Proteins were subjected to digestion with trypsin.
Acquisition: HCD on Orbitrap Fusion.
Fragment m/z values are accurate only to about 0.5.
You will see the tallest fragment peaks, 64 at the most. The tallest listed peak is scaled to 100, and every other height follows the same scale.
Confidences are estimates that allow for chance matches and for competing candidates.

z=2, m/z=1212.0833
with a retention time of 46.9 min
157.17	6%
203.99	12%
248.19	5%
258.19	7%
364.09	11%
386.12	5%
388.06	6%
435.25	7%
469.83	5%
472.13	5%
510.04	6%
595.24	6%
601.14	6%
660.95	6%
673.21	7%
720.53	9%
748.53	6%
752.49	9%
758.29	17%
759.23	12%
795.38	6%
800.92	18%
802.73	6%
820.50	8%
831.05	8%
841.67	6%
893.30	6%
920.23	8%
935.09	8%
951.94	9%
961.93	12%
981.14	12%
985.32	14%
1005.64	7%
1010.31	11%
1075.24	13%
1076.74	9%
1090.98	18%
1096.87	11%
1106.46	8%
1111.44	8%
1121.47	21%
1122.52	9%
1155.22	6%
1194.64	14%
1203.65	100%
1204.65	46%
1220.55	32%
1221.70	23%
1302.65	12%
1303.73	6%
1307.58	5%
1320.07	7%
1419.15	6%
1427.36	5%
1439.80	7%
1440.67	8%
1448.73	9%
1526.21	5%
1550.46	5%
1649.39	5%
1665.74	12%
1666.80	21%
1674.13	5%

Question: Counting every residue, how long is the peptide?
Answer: The peptide is 23 residues long.

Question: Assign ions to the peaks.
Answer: y1-H2O (157.17), b4 (388.06), a6 (601.14), y14 2+ (720.53), y8 (748.53), b13 2+ (752.49), b7 (758.29), y18 2+ (961.93), y21 2+ (1090.98), y11 (1106.46), b10 (1121.47), b10 iso1 (1122.52), y22 2+ (1155.22), b11 (1220.55), b11 iso1 (1221.70), y13 (1302.65), y13 iso1 (1303.73), y14 (1439.80), y14 iso1 (1440.67), y16 (1665.74)

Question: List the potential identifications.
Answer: NESGIQEPEHVPWTASSGTAGIR (very strong, 99%)

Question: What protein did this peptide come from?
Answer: Nuclear pore complex protein Nup133 (XELAEV_18018579mg, A0A974DD84), residues 738 to 760.

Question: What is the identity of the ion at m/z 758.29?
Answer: What appears at m/z 758.29 is b7, namely the first 7 residues (NESGIQE), charge 1+.